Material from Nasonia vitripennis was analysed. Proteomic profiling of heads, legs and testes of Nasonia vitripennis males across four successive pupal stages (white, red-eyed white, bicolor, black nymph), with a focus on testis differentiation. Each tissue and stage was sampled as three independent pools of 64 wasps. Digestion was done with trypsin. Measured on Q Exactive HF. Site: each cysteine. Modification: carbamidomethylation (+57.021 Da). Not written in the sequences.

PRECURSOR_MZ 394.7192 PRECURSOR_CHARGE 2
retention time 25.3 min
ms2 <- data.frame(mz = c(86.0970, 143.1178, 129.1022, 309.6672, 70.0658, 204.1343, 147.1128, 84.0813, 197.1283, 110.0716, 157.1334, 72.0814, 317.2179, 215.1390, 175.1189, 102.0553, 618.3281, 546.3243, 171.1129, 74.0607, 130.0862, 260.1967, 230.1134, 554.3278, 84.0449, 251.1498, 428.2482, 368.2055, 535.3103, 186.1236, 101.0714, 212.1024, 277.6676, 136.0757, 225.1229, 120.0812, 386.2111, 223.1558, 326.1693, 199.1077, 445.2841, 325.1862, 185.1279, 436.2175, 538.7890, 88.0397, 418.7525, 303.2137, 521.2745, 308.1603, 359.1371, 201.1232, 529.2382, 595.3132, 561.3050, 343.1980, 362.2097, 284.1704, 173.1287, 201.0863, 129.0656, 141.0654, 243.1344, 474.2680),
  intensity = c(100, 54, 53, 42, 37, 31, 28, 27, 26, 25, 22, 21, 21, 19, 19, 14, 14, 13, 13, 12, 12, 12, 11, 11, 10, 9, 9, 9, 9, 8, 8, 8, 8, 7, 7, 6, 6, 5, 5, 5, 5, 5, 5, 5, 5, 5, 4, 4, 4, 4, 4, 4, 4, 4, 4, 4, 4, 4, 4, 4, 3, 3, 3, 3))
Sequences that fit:
1. GLPNM(ox)IK - 90%
Mods: oxidation on M5; Calculated monoisotopic mass: 787.4262 Da; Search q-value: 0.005; Measured neutral mass: 787.424 Da; Stretches of unproven order: G1-L2, N4-M5
Peak assignments: {"70.07": "imm P", "84.08": "imm K-NH3", "86.10": "imm L/I", "129.10": "y1-H2O+", "130.09": "y1-NH3+", "143.12": "a2+", "147.11": "y1+", "171.11": "b2+", "260.20": "y2+", "277.67": "y5-CH4SO++", "309.67": "y5++", "325.19": "internal LPN", "359.14": "internal PNM(ox)", "386.21": "parent-NH3++", "521.27": "y4+", "529.24": "b5+", "554.33": "y5-CH4SO+", "618.33": "y5+"}